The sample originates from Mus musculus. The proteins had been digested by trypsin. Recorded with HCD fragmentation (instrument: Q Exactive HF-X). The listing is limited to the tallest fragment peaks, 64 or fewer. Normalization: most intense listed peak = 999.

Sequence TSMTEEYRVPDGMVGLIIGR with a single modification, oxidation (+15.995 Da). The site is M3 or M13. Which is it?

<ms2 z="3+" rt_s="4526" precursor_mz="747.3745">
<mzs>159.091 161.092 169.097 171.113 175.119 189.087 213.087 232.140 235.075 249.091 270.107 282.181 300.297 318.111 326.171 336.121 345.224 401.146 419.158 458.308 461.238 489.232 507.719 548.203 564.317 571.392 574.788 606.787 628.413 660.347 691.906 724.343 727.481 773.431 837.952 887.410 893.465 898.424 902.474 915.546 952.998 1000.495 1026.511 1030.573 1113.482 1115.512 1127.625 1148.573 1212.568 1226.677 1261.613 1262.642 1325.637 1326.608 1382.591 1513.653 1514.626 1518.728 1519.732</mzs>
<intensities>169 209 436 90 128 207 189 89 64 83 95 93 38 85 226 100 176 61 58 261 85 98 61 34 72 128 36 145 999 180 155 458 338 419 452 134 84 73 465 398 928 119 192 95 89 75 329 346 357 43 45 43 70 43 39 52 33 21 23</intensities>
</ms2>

Judged by y_15++ at 837.952, y_16++ at 902.474 and y_17++ at 952.998, the fit is to M3 and not to M13. The site is M3, that is, TSM[Oxidation]TEEYRVPDGMVGLIIGR.

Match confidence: almost certain
Identified fragments:
ion	m/z
y_6	628.413
y_17++	952.998
y_16++	902.474
y_15++	837.952
y_14++	773.431
y_9	915.546
y_7	727.481
y_11	1127.625
y_4	458.308
a_2	161.092
b_2	189.087
y_18++	1026.511
int PD	213.087
y_3	345.224
y_13++	691.906
y_5	571.392
y_1	175.119
b_3	336.121
y_10	1030.573
int PDG	270.107
int GL	171.113
y_2	232.140
b_9	1113.482
b_3-H2O	318.111
y_16-H2O++	893.465
int M[Oxidation]T	249.091
y_11++	564.317
int SM[Oxidation]	235.075
int PDGM	401.146
b_4-H2O	419.158
b_12	1382.591
b_5-H2O	548.203